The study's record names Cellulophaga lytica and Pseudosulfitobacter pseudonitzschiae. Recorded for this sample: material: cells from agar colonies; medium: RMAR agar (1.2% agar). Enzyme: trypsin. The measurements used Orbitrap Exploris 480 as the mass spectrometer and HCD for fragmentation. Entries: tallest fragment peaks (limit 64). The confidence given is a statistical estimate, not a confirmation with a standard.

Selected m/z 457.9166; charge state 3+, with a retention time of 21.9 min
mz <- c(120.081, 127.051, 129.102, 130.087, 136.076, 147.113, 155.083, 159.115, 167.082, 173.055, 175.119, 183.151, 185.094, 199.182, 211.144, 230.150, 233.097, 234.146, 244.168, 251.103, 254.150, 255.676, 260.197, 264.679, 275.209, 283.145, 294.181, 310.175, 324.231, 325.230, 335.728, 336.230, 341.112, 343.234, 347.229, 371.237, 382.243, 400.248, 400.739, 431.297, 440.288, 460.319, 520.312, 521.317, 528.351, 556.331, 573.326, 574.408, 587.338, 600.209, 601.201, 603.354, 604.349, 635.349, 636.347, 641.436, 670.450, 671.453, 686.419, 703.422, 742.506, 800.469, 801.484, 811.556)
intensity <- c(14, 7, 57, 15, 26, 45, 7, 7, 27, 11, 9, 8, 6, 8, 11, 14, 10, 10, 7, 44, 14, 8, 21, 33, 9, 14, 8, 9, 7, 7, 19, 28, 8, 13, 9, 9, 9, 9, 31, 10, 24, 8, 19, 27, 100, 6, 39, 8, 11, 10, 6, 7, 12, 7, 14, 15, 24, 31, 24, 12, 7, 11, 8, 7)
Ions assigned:
y1 147.113
y2 275.209
y4 431.297
y5 528.351
y5++ 264.679
y6 641.436
y11++ 556.331
y1-H2O 129.102
y1-NH3 130.087
b6-H2O 600.209
b6-NH3 601.201
a2 233.097
int(PGV) 254.150
int(LIP) 324.231
int(PGVK) 382.243
Best match: EMANN(deam)GLIPGVKK
Reliability: 0.65
Runners-up: EMAN(deam)NGLIPGVKK (0.20)
Too few site-determining ions to place the modification firmly.
Protein: Small ribosomal subunit protein uS14 (rpsN, F0RF05)
Species: Cellulophaga lytica
Observed mass: 1370.728 Da